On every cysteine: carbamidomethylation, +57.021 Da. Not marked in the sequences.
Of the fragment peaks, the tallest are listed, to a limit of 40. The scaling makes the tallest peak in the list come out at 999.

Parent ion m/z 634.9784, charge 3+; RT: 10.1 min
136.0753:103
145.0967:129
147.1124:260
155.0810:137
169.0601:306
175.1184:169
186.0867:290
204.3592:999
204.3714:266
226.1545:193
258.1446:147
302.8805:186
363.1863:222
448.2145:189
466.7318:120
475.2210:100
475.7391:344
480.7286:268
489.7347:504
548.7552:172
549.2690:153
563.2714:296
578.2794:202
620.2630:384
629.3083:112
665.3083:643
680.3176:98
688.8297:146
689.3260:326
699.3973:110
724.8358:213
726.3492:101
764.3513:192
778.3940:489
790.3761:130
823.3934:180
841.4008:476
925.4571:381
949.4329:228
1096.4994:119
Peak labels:
y1+ +K: 147.1124
y3+ +SE: 363.1863
y6+ +GSA: 578.2794
y7+ +S: 665.3083
y8+ +I: 778.3940
y9+ +F: 925.4571
y14++: 724.8358
b9+: 841.4008
b10++ +H: 489.7347
b11++ +F: 563.2714
y2-H2O+: 258.1446
b2-H2O+: 155.0810
b9-H2O+: 823.3934
b10-H2O++: 480.7286
b15-H2O++: 726.3492
a2+: 145.0967
precursor-NH3+++: 629.3083
internal PK: 226.1545
Top candidate: ATGPKPDSSHFISGSASEK
Posterior probability: 90%
Mods: none | Calculated mass: 1901.9119 Da | Bonds covered: 8 of 18 | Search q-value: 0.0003 | Residues whose order the peaks leave open: A1-K5, P6-S9, G14-A16, S17-E18

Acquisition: organism=Mus musculus. Experimental condition: treatment: anti-MCCA antibody pull-down. enzyme=trypsin. Fragmentation: HCD; instrument: Q Exactive.